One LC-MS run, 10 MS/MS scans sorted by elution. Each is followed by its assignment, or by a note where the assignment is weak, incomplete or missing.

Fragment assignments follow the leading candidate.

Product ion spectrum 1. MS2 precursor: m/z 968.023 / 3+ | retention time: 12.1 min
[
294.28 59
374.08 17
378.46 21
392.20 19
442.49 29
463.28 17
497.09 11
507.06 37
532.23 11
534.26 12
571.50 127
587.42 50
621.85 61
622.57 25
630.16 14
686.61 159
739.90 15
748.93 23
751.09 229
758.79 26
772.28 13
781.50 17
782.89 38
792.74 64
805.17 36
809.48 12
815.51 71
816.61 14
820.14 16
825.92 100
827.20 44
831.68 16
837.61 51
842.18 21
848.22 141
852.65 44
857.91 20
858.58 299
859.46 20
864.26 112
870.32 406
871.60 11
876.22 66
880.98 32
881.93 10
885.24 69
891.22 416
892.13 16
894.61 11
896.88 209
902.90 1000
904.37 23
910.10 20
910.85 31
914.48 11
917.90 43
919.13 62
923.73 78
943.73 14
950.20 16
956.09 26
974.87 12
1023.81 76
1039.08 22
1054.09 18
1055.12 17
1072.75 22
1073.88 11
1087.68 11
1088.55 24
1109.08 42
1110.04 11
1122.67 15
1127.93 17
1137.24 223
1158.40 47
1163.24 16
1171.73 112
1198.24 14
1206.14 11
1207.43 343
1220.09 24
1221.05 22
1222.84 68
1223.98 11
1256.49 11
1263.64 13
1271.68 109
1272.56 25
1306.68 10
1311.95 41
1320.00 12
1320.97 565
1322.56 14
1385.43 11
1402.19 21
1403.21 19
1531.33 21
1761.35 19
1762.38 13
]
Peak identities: 1402.19 y10, 1531.33 y11, 587.42 b1, 294.28 b1 2+, 378.46 b3 2+, 442.49 b4 2+, 507.06 b5 2+, 571.50 b6 2+, 621.85 b7 2+, 686.61 b8 2+, 751.09 b9 2+, 1072.75 b13 2+, 1137.24 b14 2+, 1320.97 b17 2+, 870.32 y7-NH3, 956.09 y8-H3PO4, 792.74 b10-H3PO4 2+, 876.22 b11-H3PO4 2+, 1023.81 b13-H3PO4 2+, 1171.73 b15-H3PO4 2+, 1207.43 b16-H3PO4 2+, 1271.68 b17-H3PO4 2+, 1403.21 y10 isotope
Leading candidate: [+229.1629]-K[+229.1629]PAQEETEET[+79.9663]S[+79.9663]S[+79.9663]QES[+79.9663]AEED
Conf.: very strong, 98%
Matched intensity: 42%
From protein: High mobility group protein HMGI-C (HMGA2, P52926)
Neutral mass: 2901.047 Da
Order not fixed by the main ion series: P2-A3, T10-Q13, S15-E17, E18-D19

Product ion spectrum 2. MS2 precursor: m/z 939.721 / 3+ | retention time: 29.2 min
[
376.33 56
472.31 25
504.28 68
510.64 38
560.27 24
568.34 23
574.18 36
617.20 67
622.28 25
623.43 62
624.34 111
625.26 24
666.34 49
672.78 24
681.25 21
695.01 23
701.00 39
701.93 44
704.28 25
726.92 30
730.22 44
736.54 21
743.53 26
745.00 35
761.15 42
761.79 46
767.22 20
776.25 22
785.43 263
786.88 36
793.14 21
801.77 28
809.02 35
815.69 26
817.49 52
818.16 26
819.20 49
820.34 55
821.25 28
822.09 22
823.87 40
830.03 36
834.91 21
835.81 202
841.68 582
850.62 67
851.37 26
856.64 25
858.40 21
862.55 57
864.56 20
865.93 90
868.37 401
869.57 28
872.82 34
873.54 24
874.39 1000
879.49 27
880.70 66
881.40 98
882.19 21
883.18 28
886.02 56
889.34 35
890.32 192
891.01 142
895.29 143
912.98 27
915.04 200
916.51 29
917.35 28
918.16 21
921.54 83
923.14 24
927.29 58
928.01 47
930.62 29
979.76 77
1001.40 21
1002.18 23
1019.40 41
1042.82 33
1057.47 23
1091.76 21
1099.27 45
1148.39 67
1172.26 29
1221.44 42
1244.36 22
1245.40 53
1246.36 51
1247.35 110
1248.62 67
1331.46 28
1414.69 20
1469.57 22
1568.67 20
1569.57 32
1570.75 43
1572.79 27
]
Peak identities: 376.33 y1, 504.28 y2, 704.28 y4, 890.32 y6, 1019.40 y7, 868.37 b3, 1331.46 b6, 681.25 b7-H3PO4 2+, 891.01 b10-H2O 2+, 915.04 b11-H3PO4 2+, 979.76 b12-H3PO4 2+, 869.57 b3 isotope
Leading candidate: [+229.1629]-K[+229.1629]NS[+79.9663]S[+79.9663]T[+79.9663]DQGS[+79.9663]DEEGSLQK[+229.1629]
Conf.: strong, 95%
Matched intensity: 19%
From protein: General transcription factor 3C polypeptide 1 (GTF3C1, Q12789)
Neutral mass: 2816.141 Da
Order not fixed by the main ion series: K1-S3, S4-D6, Q7-D10, E12-G13, S14-L15

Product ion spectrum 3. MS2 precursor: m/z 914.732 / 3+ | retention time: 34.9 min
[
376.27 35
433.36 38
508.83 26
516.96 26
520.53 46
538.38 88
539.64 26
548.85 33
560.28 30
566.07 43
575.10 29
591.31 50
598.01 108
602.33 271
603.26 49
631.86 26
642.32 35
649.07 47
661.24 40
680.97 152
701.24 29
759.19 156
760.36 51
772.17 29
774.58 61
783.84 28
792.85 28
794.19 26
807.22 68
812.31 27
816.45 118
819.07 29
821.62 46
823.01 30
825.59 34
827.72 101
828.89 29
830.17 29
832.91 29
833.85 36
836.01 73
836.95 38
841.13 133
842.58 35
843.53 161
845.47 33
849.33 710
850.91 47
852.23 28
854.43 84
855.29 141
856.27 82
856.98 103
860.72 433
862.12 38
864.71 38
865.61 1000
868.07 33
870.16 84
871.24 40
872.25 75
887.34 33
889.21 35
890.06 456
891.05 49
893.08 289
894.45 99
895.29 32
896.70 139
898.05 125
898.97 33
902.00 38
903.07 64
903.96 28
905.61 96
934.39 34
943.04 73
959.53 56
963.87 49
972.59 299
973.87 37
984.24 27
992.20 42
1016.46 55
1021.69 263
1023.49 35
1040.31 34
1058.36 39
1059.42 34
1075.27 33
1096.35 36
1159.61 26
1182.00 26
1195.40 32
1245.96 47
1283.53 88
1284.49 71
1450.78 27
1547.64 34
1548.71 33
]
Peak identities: 575.10 y5, 759.19 y7, 872.25 y8, 1058.36 y10, 1283.53 y12, 642.32 y12 2+, 1547.64 y14, 1021.69 y19 2+, 894.45 b5, 598.01 b8 2+, 854.43 y8-H2O, 855.29 y8-NH3, 602.33 b3-H3PO4, 548.85 b8-H3PO4 2+, 680.97 b10-H3PO4 2+, 943.04 b15-H3PO4 2+, 972.59 y19-H3PO4 2+ or y18 2+, 603.26 b3-H3PO4 isotope, 760.36 y7 isotope, 856.27 y8-NH3 isotope, 895.29 b5 isotope, 1284.49 y12 isotope, 1548.71 y14 isotope
Leading candidate: [+229.1629]-M[+15.9949]RS[+79.9663]PPGENPS[+79.9663]PQGELPSPESSR at M+1
Conf.: very strong, 98%
Matched intensity: 27%
From protein: Zinc finger protein 496 (ZNF496, Q96IT1)
Neutral mass: 2741.174 Da (M+1 peak)
Order not fixed by the main ion series: M1-S3, G6-N8, P9-S10, P11-Q12, G13-E14, P16-S17, P18-R22

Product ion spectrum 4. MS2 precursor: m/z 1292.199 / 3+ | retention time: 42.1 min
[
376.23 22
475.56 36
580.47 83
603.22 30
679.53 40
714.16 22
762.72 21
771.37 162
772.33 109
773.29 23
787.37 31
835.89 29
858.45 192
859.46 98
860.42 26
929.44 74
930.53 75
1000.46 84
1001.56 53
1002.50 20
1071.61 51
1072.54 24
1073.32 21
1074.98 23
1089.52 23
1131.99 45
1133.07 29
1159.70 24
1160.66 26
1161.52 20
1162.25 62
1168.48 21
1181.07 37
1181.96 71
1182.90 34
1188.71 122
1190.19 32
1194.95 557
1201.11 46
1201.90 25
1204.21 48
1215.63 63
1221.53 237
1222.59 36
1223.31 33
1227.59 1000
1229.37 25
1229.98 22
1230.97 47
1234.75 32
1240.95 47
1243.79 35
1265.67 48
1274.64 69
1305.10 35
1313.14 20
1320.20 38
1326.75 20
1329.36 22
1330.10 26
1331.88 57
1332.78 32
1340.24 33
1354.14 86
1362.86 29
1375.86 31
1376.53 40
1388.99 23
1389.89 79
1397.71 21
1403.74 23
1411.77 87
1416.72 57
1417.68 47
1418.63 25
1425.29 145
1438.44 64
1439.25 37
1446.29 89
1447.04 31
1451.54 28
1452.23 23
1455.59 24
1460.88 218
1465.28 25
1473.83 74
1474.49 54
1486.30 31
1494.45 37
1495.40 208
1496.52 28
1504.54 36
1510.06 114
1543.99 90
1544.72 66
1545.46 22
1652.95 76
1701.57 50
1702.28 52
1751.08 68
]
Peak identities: 376.23 y1, 603.22 y3, 771.37 y5, 858.45 y6, 929.44 y7, 1000.46 y8, 1071.61 y9, 1416.72 y12, 787.37 b3, 580.47 b6 2+, 1326.75 b7, 1455.59 b8, 1229.98 b15 2+, 1495.40 y24-H3PO4 2+, 762.72 b9-H3PO4 2+, 1181.07 b15-H3PO4 2+, 1388.99 b19-H3PO4 2+, 859.46 y6 isotope, 1001.56 y8 isotope, 1072.54 y9 isotope, 1417.68 y12 isotope
Leading candidate: [+229.1629]-AEK[+229.1629]QEDS[+79.9663]ES[+79.9663]S[+79.9663]EEES[+79.9663]DSEEAAASPAQVK[+229.1629]
Conf.: moderate, 65%
Competing matches: [+229.1629]-AEK[+229.1629]QEDS[+79.9663]ES[+79.9663]S[+79.9663]EEESDS[+79.9663]EEAAASPAQVK[+229.1629] - very weak, 10%; [+229.1629]-AEK[+229.1629]QEDS[+79.9663]ES[+79.9663]SEEES[+79.9663]DS[+79.9663]EEAAASPAQVK[+229.1629] - very weak, 5%; [+229.1629]-AEK[+229.1629]QEDS[+79.9663]ESS[+79.9663]EEES[+79.9663]DS[+79.9663]EEAAASPAQVK[+229.1629] - very weak, 5%
The doubt is over which residue is modified.
From protein: Treacle protein (TCOF1, Q13428)
Neutral mass: 3873.575 Da

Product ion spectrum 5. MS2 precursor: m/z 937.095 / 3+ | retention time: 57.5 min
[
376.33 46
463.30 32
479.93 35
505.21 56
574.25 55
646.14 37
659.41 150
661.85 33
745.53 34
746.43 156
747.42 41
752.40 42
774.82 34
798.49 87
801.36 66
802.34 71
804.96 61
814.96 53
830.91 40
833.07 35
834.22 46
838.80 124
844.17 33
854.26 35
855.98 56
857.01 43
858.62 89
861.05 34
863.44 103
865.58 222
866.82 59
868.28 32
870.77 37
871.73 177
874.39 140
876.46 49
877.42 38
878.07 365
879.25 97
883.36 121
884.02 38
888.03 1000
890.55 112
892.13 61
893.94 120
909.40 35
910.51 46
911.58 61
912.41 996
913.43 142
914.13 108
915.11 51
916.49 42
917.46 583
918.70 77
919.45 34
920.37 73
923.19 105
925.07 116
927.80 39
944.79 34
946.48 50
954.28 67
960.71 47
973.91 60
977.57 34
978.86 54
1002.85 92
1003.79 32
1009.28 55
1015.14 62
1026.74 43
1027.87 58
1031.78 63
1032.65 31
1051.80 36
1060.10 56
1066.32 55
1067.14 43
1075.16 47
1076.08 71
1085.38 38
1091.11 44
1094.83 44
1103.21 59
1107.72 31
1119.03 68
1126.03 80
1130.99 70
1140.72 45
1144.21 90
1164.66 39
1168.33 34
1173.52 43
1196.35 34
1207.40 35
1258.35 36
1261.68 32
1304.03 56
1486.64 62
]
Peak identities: 376.33 y1, 463.30 y2, 659.41 y4, 1107.72 y8, 661.85 y10 2+, 1258.35 b9, 1486.64 b11, 925.07 b14 2+, 746.43 y5 or b5
Leading candidate: [+229.1629]-SNSLDDS[+79.9663]TEEVQSM[+15.9949]DVSPVSK[+229.1629] at M+1
Conf.: very weak, 20%
Competing matches: [+229.1629]-SNS[+79.9663]LDDSTEEVQSM[+15.9949]DVSPVSK[+229.1629] at M+1 - very weak, 15%; [+229.1629]-SN[+0.9840]SLDDST[+79.9663]EEVQSM[+15.9949]DVSPVSK[+229.1629] - very weak, 10%; [+229.1629]-SNSLDDST[+79.9663]EEVQSM[+15.9949]DVSPVSK[+229.1629] at M+1 - very weak, 5%
Neutral mass: 2808.263 Da (M+1 peak)

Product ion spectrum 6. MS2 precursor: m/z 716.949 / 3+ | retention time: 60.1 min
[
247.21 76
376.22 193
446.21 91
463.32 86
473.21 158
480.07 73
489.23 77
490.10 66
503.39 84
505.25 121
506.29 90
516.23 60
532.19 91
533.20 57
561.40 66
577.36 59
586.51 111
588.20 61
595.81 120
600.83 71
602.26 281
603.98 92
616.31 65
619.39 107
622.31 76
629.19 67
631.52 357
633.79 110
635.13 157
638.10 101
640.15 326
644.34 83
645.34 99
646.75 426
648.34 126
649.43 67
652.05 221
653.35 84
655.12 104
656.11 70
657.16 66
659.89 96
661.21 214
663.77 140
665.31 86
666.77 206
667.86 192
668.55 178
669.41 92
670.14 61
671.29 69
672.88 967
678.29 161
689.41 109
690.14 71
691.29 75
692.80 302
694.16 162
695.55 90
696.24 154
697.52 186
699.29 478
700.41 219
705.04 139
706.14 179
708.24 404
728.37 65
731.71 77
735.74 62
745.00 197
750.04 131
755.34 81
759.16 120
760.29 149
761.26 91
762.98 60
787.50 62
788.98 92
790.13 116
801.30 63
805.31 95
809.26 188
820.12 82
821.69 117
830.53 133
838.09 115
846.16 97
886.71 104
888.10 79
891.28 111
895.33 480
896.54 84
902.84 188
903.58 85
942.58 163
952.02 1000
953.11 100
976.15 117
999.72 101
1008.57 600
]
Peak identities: 247.21 y2, 532.19 y5, 661.21 y6, 577.36 b3, 891.28 b7, 561.40 b9 2+, 745.00 b12 2+, 809.26 b13 2+, 838.09 b14 2+, 895.33 b15 2+, 952.02 b16 2+, 1008.57 b17 2+, 595.81 b10-H3PO4 2+, 631.52 b11-H3PO4 2+, 671.29 b11-H2O 2+, 735.74 b12-H2O 2+, 760.29 b13-H3PO4 2+, 788.98 b14-H3PO4 2+, 902.84 b16-H3PO4 2+
Leading candidate: [+229.1629]-MESEGGADDS[+79.9663]AEEGDLLD
Conf.: strong, 90%
Matched intensity: 28%
From protein: Heterogeneous nuclear ribonucleoproteins C1/C2 (HNRNPC, P07910)
Neutral mass: 2147.825 Da
Order not fixed by the main ion series: M1-S3, E4-A7, S10-E12

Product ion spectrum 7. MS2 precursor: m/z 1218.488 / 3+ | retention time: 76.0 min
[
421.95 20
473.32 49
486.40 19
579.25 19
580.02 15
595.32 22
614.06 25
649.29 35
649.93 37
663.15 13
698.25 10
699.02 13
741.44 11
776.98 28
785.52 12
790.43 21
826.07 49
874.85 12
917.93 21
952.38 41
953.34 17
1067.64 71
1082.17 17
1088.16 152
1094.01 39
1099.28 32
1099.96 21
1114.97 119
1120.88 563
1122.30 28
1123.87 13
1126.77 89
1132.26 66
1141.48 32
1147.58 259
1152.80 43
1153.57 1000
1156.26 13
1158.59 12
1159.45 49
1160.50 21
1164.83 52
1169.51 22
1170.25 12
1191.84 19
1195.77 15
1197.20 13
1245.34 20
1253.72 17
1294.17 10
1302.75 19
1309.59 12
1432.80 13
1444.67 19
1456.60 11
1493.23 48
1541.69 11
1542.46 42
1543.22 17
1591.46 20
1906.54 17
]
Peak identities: 473.32 y2, 421.95 y6 2+, 1099.28 y17 2+, 595.32 b3, 952.38 b6, 1067.64 b7, 1591.46 b25 2+, 614.06 y10-H3PO4 2+, 649.29 y11-H3PO4 2+, 790.43 y13-H3PO4 2+, 826.07 y14-H3PO4 2+, 1120.88 b16-H2O 2+, 1542.46 b25-H3PO4 2+, 953.34 b6 isotope
Leading candidate: [+229.1629]-IHDLEDDLEM[+15.9949]S[+79.9663]S[+79.9663]DAS[+79.9663]DAS[+79.9663]GEEGGRVPK[+229.1629]
Conf.: very strong, 98%
Matched intensity: 28%
From protein: General transcription factor IIF subunit 1 (GTF2F1, P35269)
Neutral mass: 3652.442 Da
Order not fixed by the main ion series: I1-D3, L4-D6, L8-M10, S11-E21, G22-V25, P26-K27

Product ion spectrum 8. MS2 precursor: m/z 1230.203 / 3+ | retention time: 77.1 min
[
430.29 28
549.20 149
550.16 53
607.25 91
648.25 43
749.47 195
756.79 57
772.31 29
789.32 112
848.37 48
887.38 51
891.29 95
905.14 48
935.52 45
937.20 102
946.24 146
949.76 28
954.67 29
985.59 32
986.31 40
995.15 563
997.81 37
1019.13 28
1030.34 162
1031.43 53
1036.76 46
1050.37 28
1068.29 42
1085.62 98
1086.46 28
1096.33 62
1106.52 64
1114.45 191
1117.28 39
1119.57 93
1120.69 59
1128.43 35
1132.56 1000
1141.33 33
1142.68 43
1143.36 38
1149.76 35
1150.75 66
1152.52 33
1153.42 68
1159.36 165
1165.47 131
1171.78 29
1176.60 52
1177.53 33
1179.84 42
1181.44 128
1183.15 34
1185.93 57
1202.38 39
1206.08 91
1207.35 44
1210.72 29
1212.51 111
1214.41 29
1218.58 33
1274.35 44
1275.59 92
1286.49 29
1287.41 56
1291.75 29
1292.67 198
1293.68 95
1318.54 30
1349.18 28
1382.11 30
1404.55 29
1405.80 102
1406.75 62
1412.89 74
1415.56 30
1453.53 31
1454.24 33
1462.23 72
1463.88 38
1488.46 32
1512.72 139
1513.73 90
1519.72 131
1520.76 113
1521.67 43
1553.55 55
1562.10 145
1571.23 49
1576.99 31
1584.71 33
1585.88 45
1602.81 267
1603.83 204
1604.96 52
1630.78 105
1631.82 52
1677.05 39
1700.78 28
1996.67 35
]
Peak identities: 549.20 y5, 749.47 y7, 935.52 y9, 1119.57 y11, 1512.72 y14, 995.15 y18 2+, 1085.62 y19 2+, 1142.68 y20 2+, 1349.18 y24 2+, 1106.52 b9, 1292.67 b11, 1405.80 b12, 1519.72 b13, 1700.78 b14, 1176.60 b10-NH3, 1275.59 b11-NH3, 1602.81 b14-H3PO4, 949.76 b17-H3PO4 2+, 946.24 y18-H3PO4 2+ or y17 2+, 550.16 y5 isotope, 1120.69 y11 isotope, 1177.53 b10-NH3 isotope, 1293.68 b11 isotope, 1406.75 b12 isotope, 1513.73 y14 isotope, 1520.76 b13 isotope, 1603.83 b14-H3PO4 isotope
Leading candidate: [+229.1629]-AEFPSSGSNSVLNT[+79.9663]PPTT[+79.9663]PES[+79.9663]PSSVTVTEGSR
Conf.: moderate, 75%
Competing matches: [+229.1629]-AEFPSSGSNSVLNT[+79.9663]PPT[+79.9663]TPES[+79.9663]PSSVTVTEGSR - very weak, 10%; [+229.1629]-AEFPSSGSNSVLNTPPT[+79.9663]T[+79.9663]PES[+79.9663]PSSVTVTEGSR - very weak, 10%
The doubt is over which residue is modified.
From protein: AT-rich interactive domain-containing protein 4B (ARID4B, Q4LE39)
Neutral mass: 3687.587 Da

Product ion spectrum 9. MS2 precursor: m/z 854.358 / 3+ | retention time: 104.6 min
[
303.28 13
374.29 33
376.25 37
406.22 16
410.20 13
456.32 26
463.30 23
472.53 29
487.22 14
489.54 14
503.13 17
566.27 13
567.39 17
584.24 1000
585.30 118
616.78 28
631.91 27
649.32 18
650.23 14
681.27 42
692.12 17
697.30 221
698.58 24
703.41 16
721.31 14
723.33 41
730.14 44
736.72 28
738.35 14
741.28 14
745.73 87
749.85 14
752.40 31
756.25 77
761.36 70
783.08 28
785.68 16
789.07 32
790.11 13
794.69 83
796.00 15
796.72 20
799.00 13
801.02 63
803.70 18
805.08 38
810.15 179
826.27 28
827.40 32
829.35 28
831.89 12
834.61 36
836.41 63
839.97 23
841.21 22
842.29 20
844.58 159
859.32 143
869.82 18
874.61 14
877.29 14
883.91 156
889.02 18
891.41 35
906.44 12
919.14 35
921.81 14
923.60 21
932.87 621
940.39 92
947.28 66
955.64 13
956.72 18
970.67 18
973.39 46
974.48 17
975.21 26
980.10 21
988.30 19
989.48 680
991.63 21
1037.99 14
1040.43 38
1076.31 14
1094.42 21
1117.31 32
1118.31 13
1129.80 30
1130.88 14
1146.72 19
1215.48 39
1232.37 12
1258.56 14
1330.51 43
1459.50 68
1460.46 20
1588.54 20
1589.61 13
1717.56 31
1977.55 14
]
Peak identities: 374.29 y3, 584.24 y5, 697.30 y6, 844.58 y7, 973.39 y8, 456.32 b2, 1215.48 b7, 1330.51 b8, 1459.50 b9, 1588.54 b10, 794.69 b10 2+, 1717.56 b11, 859.32 b11 2+, 932.87 b12 2+, 989.48 b13 2+, 1094.42 b15 2+, 827.40 y7-NH3, 1117.31 b7-H3PO4, 681.27 b9-H3PO4 2+, 745.73 b10-H3PO4 2+, 810.15 b11-H3PO4 2+, 883.91 b12-H3PO4 2+, 940.39 b13-H3PO4 2+, 891.41 a5, 585.30 y5 isotope, 974.48 y8 isotope, 1118.31 b7-H3PO4 isotope, 1460.46 b9 isotope, 1589.61 b10 isotope
Leading candidate: [+229.1629]-LLS[+79.9663]S[+79.9663]ES[+79.9663]EDEEEFIPLAQR
Conf.: very strong, 98%
Matched intensity: 70%
From protein: Structure-specific endonuclease subunit EME1 (EME1, Q96AY2)
Neutral mass: 2560.052 Da
Order not fixed by the main ion series: L1-L2, S3-E7, P14-L15, A16-R18

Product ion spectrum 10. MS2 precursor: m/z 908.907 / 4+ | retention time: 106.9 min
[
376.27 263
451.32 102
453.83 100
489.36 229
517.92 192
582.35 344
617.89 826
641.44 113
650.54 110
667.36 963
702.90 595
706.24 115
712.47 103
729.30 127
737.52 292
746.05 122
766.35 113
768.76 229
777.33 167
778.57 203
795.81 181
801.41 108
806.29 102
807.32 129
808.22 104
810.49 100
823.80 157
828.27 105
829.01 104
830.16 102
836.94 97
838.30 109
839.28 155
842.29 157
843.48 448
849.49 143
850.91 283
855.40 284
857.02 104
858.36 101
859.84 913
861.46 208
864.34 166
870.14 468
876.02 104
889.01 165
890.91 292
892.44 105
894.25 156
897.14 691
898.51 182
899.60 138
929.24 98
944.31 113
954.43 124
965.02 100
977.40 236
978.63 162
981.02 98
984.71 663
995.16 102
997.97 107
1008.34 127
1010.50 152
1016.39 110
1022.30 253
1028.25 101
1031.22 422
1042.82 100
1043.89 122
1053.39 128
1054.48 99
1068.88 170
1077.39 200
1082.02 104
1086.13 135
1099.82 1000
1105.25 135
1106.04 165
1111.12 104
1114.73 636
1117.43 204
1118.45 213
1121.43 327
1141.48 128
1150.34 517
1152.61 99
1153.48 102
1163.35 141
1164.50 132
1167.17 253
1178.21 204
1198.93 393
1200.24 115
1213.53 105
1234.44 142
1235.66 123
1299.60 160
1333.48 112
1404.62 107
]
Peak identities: 451.32 y3, 984.71 y8, 1099.82 y9, 859.84 y15 2+, 1031.22 y18 2+, 1114.73 y19 2+, 1150.34 y20 2+, 706.24 b4, 777.33 b5, 977.40 b7, 582.35 b9 2+, 617.89 b10 2+, 1404.62 b12, 702.90 b12 2+, 1043.89 b18 2+, 1167.17 b20 2+, 995.16 b18-H3PO4 2+, 1299.60 y11 or y23 2+
Leading candidate: [+229.1629]-EEM[+15.9949]AAEAGEAVAS[+79.9663]PMDDGFVSLDSPSYVLYR at M+1
Conf.: strong, 90%
Matched intensity: 34%
From protein: Protein farnesyltransferase/geranylgeranyltransferase type-1 subunit alpha (FNTA, P49354)
Neutral mass: 3631.599 Da (M+1 peak)
Order not fixed by the main ion series: E1-A4, E6-A7, G8-E9, P14-D16, D17-G18, F19-V20, S21-L22, S24-V28, L29-R31

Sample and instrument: The material is from Homo sapiens. Experimental condition: strain: HEK293T; material: cells; extract: phosphopeptide enrichment (Fe-NTA); fraction: 3. Digestion enzyme: trypsin. Spectra from Orbitrap Fusion Lumos, fragmentation method CID. The fragment scans are low resolution (about ±0.5 m/z).